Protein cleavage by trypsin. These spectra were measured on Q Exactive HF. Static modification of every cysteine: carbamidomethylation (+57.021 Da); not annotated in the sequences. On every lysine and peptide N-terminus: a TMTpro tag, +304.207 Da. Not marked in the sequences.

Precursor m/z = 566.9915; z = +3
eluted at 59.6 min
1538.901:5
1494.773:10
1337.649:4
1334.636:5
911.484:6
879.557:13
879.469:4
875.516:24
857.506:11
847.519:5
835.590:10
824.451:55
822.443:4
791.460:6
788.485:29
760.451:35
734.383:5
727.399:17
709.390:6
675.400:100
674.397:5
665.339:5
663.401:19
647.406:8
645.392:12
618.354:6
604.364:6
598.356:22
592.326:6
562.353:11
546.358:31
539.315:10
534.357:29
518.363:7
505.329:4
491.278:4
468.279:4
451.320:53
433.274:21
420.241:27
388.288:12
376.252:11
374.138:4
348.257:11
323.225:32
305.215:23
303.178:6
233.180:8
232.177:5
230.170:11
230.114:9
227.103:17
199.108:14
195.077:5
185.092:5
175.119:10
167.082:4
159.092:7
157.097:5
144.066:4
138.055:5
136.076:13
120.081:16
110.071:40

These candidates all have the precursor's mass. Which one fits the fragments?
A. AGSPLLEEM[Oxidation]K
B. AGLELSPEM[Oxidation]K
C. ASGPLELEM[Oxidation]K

Answer: B
Compare the matched b and y ions: 5 for A, 11 for B and 4 for C.

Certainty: 99%
Matched peaks:
internal-SP-CO	157.10
internal-SP-H2O	167.08
internal-SP	185.09
internal-PE-CO	199.11
internal-PE	227.10
whole tag	305.22
a(1)	348.26
internal-PEM[Oxidation]	374.14
b(1)	376.25
b(2)	433.27
y(1)	451.32
a(3)	518.36
y(2)-CH4SO	534.36
b(3)	546.36
y(2)	598.36
a(4)	647.41
y(3)-CH4SO	663.40
b(4)	675.40
y(3)-H2O	709.39
y(3)	727.40
y(4)-CH4SO	760.45
b(5)	788.49
y(4)	824.45
a(6)	847.52
b(6)-H2O	857.51
b(6)	875.52
y(5)	911.48